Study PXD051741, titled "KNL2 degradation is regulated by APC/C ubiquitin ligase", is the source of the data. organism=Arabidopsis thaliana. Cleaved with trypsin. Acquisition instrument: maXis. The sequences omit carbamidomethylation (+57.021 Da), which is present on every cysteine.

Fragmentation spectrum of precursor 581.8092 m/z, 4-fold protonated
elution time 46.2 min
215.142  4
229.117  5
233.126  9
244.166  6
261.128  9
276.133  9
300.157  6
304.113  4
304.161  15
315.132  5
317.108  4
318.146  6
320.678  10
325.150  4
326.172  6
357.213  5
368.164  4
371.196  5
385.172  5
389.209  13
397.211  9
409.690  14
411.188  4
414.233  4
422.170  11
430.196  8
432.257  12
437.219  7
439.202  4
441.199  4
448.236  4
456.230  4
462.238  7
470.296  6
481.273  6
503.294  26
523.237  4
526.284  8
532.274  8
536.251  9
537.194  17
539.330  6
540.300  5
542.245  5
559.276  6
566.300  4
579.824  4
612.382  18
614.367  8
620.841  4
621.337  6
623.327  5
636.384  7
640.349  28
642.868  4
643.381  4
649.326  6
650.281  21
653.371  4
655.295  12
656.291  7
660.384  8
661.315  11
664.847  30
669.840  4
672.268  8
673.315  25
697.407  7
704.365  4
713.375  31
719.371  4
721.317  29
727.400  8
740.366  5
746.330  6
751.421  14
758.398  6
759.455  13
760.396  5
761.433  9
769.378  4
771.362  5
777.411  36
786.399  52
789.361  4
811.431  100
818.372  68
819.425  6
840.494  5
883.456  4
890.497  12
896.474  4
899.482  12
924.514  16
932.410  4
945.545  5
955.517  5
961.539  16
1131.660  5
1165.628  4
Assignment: NSDLKDILPYGFAIHHAGLSR
ID confidence: 99%
PTMs: none
Elemental formula: C105H162N30O30
Theoretical neutral mass: 2323.2073 Da
Backbone bonds with an ion: 13 of 20
Neutral mass: 2323.208 Da
Residues whose order the peaks leave open: N1-D3, K5-D6, G11-F12, G18-R21
Interpreted peaks:
276.133,int GFA
317.108,b3
318.146,int PYG
320.678,y6++
357.213,int DLK
368.164,int YGF
389.209,y7++
430.196,b4
432.257,y4
470.296,int LKDI
481.273,y9++
503.294,y5
536.251,int PYGFA
623.327,y6-NH3
640.349,y6
656.291,b6-NH3
664.847,y12++
673.315,b6
704.365,y13-H2O++
713.375,y13++
769.378,b7-NH3
777.411,y7
786.399,b7
890.497,y8
899.482,b8
961.539,y9
1165.628,y11
Likely co-fragmented peptide: RIPTDIDLPAIDCDK (3+, m/z 581.30): y3 422.170, y4 537.194, y5 650.281, y6 721.317, b7 811.431, y7 818.372, b8 924.514